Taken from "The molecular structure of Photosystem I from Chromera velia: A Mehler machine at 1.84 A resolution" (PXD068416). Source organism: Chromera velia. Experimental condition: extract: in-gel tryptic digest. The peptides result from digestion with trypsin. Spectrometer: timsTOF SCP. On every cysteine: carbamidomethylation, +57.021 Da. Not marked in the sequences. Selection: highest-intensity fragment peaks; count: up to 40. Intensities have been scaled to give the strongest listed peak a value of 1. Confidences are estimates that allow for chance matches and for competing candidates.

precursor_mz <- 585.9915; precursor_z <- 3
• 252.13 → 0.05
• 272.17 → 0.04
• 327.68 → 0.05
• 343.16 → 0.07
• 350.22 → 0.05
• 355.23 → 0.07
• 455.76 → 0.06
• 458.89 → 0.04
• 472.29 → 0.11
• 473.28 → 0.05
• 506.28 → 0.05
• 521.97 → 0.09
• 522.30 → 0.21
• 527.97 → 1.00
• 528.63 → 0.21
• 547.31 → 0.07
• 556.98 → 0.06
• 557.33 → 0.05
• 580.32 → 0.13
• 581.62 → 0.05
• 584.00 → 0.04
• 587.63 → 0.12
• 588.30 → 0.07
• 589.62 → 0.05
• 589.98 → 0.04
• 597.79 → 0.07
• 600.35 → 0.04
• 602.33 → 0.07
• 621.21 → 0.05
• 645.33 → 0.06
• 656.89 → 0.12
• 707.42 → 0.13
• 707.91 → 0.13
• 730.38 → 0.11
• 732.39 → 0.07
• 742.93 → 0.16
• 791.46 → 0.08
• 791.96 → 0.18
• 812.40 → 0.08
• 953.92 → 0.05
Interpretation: SSPATLNSRVATVSLPR
Estimated probability: 90%
PTMs: none | Chemical formula: C74H130N24O25 | Calculated monoisotopic mass: 1754.9639 Da | Error: -6.4 ppm | Intensity explained: 49% | Backbone bonds with an ion: 8 of 16 | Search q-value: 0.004 | Source protein: Trypsin (P00761) | Measured neutral mass: 1754.953 Da | Specificity: one end was not made by the enzyme | Order not fixed by the main ion series: N7-V13, S14-L15, P16-R17
Assignments: 527.97 y15^3+, 742.93 y14^2+, 707.91 y13^2+ M+1, 580.32 parent-17^3+, 707.42 y13^2+, 656.89 y12^2+, 472.29 y4, 791.46 y15^2+, 343.16 b4, 556.98 y16^3+, 272.17 y2, 600.35 y11^2+